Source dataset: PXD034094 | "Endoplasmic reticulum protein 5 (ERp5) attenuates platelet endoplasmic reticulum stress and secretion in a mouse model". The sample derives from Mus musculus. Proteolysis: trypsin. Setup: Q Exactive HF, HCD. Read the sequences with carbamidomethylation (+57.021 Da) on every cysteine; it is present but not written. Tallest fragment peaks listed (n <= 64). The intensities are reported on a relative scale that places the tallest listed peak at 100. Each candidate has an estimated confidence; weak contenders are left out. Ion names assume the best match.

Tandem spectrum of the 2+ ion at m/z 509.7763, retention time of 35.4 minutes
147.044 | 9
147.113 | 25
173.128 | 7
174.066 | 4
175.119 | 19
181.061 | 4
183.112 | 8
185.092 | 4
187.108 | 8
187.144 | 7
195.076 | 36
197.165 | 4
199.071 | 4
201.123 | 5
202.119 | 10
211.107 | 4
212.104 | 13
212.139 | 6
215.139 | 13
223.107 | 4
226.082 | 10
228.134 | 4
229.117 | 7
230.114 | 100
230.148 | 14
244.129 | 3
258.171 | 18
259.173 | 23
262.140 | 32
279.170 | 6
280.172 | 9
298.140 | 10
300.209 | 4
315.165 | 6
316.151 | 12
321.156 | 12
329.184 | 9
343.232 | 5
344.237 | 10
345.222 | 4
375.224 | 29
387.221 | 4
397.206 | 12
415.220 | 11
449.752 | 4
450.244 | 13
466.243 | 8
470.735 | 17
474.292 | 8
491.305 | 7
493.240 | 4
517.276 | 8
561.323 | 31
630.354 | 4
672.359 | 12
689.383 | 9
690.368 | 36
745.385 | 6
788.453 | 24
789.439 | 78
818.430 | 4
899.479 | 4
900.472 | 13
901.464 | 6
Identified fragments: y1 (147.113), y2 (262.140), y3 (375.224), y4 (474.292), y5 (561.323), y6 (690.368), y7 (789.439), b2 (230.114), b3 (329.184), y2-H2O (244.129), y6-H2O (672.359), y8-H2O (899.479), y8-NH3 (900.472), y8-H2O++ (450.244), b2-H2O (212.104), a2 (202.119), int. SV (187.108), int. VQ[Deamidated]-CO (201.123), int. QV (228.134), int. VQ[Deamidated] (229.117), int. VQ[Deamidated]S-H2O (298.140), int. VQ[Deamidated]S (316.151), int. VQ[Deamidated]SV (415.220)
Interpretation: TQVQ[Deamidated]SVIDK
Assignment confidence: very high
Molecular formula: C43H75N11O17
Theoretical neutral mass: 1017.5342 Da
Error: +3.7 ppm
Backbone bonds with an ion: 7 of 8
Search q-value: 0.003
From protein: Apolipoprotein A-I (Apoa1, Q00623)
Protein positions: 248-256